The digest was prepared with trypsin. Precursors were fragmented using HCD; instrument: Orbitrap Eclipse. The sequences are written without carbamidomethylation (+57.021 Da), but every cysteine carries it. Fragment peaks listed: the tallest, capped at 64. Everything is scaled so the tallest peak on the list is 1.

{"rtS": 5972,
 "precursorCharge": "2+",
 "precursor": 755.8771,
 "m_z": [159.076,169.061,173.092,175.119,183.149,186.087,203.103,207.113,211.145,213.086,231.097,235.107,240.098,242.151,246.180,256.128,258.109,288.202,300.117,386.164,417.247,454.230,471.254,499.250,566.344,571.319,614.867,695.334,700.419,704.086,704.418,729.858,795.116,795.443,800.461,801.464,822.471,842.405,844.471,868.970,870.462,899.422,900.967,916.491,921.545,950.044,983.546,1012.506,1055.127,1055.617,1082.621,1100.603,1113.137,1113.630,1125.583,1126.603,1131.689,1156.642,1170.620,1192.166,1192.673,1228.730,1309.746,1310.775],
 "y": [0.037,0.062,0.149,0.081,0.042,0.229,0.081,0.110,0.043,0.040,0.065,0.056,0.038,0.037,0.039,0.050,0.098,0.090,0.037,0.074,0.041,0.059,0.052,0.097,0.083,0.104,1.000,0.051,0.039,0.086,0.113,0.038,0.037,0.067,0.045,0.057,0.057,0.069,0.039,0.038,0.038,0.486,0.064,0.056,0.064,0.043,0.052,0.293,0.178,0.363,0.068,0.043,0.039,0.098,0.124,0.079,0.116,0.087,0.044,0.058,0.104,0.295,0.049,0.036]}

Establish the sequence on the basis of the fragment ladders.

A neutral mass of 1509.740 Da follows from the precursor at m/z 755.8771 with charge 2+.

y series, C-terminal end first, starting from the mass of water plus a proton (19.018):
y1 175.119: +156.101 = R
y2 288.202: +113.083 = L/I
y3 417.247: +129.045 = E
y5 695.334: +278.087 = a gap that fits D + Y, or M + M(+15.99) (order open)
y6 842.405: +147.071 = F
y7 899.422: +57.017 = G
y8 1012.506: +113.084 = L/I
y9 1125.583: +113.077 = L/I
The last y ion falls 385.16 short of MH+, which corresponds to a gap of unknown composition

We read the b series from the N-terminus, starting from a proton (1.007):
b? 258.109: +257.102 = a gap that fits A + W, or C(+57.02) + P, or E + Q (order open)
b? 386.164: +128.055 = Q
b? 499.250: +113.086 = L/I

From these steps alone: {257.102}QLLGF{278.087}ELR. L = Leu or Ile.

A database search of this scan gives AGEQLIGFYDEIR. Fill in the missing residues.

- AGE: calculated 257.101, observed 257.102
- YD: calculated 278.090, observed 278.087
Its calculated mass is 1509.746 Da, and the precursor gives 1509.740.

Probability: 99%
Fragment assignments:
175.12,y1
240.10,b3-H2O
258.11,b3
288.20,y2
386.16,b4
417.25,y3
471.25,a5
499.25,b5
695.33,y5
842.41,y6
899.42,y7
1012.51,y8
1125.58,y9